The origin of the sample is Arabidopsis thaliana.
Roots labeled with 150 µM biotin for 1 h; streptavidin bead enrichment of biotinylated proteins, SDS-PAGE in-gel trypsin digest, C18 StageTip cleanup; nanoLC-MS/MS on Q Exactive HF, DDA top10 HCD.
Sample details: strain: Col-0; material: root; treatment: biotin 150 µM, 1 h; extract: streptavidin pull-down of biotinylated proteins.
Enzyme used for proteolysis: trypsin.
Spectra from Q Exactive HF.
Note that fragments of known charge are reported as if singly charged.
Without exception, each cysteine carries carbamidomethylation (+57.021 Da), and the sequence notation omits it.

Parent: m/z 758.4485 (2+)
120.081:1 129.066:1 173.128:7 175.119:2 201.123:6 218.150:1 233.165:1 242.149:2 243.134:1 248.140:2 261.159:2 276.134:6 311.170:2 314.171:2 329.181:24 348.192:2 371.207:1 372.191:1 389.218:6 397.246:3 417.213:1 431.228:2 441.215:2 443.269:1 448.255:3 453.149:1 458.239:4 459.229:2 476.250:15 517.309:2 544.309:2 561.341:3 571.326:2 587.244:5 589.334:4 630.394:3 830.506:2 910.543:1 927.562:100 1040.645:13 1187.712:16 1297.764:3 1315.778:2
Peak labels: 120.081: Imm-F, 173.128: a2, 175.119: y1, 201.123: b2, 233.165: int(FL-CO), 242.149: int(LQ), 248.140: int(QF-CO), 261.159: int(FL), 276.134: int(QF), 311.170: b3-H2O, 329.181: b3, 389.218: int(LQF), 448.255: a4, 458.239: b4-H2O, 476.250: b4, 517.309: y5, 561.341: a5, 571.326: b5-H2O, 589.334: b5, 630.394: y6, 830.506: y8, 910.543: y9-NH3, 927.562: y9, 1040.645: y10, 1187.712: y11, 1297.764: y12-H2O, 1315.778: y12
Sequence: SLQFLPSIISAALR, probability 0.99
Modifications: none | Mass error: +0.3 ppm | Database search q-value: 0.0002 | Observed mass: 1514.882 Da | Residues the ladder does not order: S1-L2, S7-I8, S10-L13